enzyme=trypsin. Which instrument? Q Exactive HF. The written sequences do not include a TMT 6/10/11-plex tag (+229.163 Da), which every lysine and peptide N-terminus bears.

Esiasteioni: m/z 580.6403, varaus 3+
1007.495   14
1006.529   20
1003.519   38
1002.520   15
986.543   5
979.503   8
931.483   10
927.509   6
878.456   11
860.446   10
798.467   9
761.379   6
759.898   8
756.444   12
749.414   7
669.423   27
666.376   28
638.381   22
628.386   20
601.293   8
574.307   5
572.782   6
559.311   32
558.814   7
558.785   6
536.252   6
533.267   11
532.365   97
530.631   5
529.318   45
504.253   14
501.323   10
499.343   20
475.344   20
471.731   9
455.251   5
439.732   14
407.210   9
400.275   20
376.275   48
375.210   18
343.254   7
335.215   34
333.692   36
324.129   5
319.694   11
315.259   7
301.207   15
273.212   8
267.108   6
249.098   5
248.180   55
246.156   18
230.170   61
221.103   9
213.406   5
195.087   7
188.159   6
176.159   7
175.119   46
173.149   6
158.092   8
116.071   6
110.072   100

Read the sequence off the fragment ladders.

Precursor m/z 580.6403, charge 3+, neutral mass 1738.899 Da.

Series: y; read from: C-terminus; start: water plus a proton (19.018):
y1 376.275: +357.257 = K(+229.16)
y2 475.344: +99.069 = V
y3 532.365: +57.021 = G
y4 669.423: +137.058 = H
y5 798.467: +129.044 = E
y6 927.509: +129.042 = E
From the final y ion to the full peptide (MH+): 812.40 = an unassigned stretch

Reading the b ions from the N-terminus, with a proton (1.007) as the start:
b1 343.254: +342.247 = L/I with the terminal +229.16
b2 400.275: +57.021 = G
b3 529.318: +129.043 = E
b4 666.376: +137.058 = H

The complement of y 927.509 lies 147.03 from b 666.376: M(+15.99)

Calculated mass 1738.908 Da; matched peptide IGEHM(ox)EEHGVK. Note that the steps do not separate L from I.

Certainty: confident, 99%
Fragment assignments: Imm-H at 110.07, int HG at 195.09, cleaved tag at 230.17, int EH-H2O at 249.10, int EH at 267.11, a1 at 315.26, int GEH at 324.13, b4^2+ at 333.69, y4^2+ at 335.22, b1 at 343.25, y1 at 376.28, b2 at 400.28, b5^2+ at 407.21, y6-H2O^2+ at 455.25, b6^2+ at 471.73, y2 at 475.34, a3 at 501.32, b3 at 529.32, y3 at 532.37, b7^2+ at 536.25, precursor-CH4SO^3+ at 559.31, a4 at 638.38, b4 at 666.38, y4 at 669.42, b5-CH4SO at 749.41, y5 at 798.47, b6-CH4SO at 878.46, y6 at 927.51, b7-CH4SO at 1007.50
Probable second peptide in the scan: AVVEQTER, 2+, precursor 580.83. Ions: y1 at 175.12, b3 at 499.34, y4 at 533.27, b4 at 628.39, b5 at 756.44, y6 at 761.38, y7 at 860.45